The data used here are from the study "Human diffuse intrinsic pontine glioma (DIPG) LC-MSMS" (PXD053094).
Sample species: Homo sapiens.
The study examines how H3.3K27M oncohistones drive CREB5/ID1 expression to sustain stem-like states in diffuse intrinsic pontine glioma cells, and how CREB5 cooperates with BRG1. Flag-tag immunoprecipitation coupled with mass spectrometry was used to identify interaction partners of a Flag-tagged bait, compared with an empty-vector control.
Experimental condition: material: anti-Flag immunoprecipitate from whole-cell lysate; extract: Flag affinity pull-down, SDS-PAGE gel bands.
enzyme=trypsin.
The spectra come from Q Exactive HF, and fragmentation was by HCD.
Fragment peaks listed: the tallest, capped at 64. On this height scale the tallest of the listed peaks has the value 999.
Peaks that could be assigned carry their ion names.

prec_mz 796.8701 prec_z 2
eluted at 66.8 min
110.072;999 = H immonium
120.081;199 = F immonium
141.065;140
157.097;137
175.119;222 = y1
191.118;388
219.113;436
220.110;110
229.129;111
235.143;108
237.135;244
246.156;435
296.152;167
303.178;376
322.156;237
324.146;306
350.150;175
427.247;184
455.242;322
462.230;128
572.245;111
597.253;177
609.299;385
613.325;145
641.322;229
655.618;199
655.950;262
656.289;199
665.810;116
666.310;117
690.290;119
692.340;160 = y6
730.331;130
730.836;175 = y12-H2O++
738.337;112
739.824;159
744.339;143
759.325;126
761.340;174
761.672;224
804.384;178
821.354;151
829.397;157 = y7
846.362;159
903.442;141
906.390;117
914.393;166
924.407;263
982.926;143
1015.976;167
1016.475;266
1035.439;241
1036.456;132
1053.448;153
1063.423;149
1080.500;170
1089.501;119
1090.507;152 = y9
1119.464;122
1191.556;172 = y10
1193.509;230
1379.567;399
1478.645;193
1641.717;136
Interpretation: NC[Propionamide]LTNFHGMDLTR (good, 90%)
Modifications: propionamide on C2; Calculated mass: 1591.7235 Da; Backbone bonds with an ion: 5 of 12; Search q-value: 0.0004; Organism: Homo sapiens; Neutral mass: 1591.726 Da; Residues whose order the peaks leave open: N1-L3, N5-F6, G8-T12